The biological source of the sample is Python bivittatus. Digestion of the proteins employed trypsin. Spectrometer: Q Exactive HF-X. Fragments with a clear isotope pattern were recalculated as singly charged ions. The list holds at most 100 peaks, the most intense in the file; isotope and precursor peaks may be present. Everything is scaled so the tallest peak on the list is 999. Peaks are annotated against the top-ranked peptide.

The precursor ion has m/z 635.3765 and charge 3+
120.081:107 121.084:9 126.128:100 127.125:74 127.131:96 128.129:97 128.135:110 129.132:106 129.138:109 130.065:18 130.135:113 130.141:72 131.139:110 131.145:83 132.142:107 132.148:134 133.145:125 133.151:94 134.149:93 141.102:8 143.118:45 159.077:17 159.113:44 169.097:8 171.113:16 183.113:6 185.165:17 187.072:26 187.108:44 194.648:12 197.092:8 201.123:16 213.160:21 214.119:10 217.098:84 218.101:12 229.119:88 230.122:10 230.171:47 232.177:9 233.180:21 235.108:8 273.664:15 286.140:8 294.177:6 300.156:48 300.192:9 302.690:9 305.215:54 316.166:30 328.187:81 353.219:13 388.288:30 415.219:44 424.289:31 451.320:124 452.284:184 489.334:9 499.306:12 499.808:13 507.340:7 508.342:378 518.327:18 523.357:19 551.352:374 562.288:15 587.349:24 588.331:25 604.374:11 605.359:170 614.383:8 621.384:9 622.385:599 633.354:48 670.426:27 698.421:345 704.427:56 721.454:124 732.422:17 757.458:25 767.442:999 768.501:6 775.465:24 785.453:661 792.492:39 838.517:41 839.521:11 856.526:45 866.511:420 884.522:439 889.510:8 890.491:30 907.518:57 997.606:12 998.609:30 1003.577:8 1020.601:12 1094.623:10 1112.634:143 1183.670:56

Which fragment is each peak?
767.442 is b4-H2O; 785.453 is b4; 622.385 is y3; 884.522 is b5; 866.511 is b5-H2O; 508.342 is y2; 551.352 is b2; 698.421 is b3; 452.284 is b1; 605.359 is y3-NH3; 1112.634 is b7; 132.148 is reporter ion; 133.145 is reporter ion; 451.320 is y1; 721.454 is y4; 130.135 is reporter ion; 128.135 is reporter ion; 131.139 is reporter ion; 129.138 is reporter ion; 120.081 is immonium F; 132.142 is reporter ion; 129.132 is reporter ion; 126.128 is reporter ion; 128.129 is reporter ion; 127.131 is reporter ion; 133.151 is reporter ion; 134.149 is reporter ion; 229.119 is internal-LD; 217.098 is internal-FS-H2O; 131.145 is reporter ion; 328.187 is internal-VLD; 127.125 is reporter ion; 130.141 is reporter ion; 907.518 is y6; 1183.670 is b8; 704.427 is y4-NH3; 305.215 is cleaved tag; 300.156 is internal-LDA; 856.526 is a5; 143.118 is internal-AV-CO; 159.113 is internal-SV-CO; 187.108 is internal-SV; 415.219 is internal-SVLD; 792.492 is y5; 424.289 is a1; 890.491 is y6-NH3; 670.426 is a3; 187.072 is internal-DA; 757.458 is a4; 775.465 is y5-NH3; 213.160 is internal-VL; 523.357 is a2; 185.165 is internal-VL-CO; 159.077 is internal-DA-CO; 171.113 is internal-AV; 201.123 is internal-LD-CO; 218.101 is internal-FS-H2O M+1; 1020.601 is y7; 997.606 is b6; 604.374 is y3-H2O; 1094.623 is b7-H2O; 230.122 is internal-LD M+1; 214.119 is internal-VN; 300.192 is internal-SVL; 121.084 is immonium F M+1; 286.140 is internal-DAV; 1003.577 is y7-NH3; 889.510 is y6-H2O; 169.097 is internal-SV-H2O; 235.108 is internal-FS

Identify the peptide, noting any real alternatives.
[TMTpro]-FVFSVLDAVNGK[TMTpro] 0.99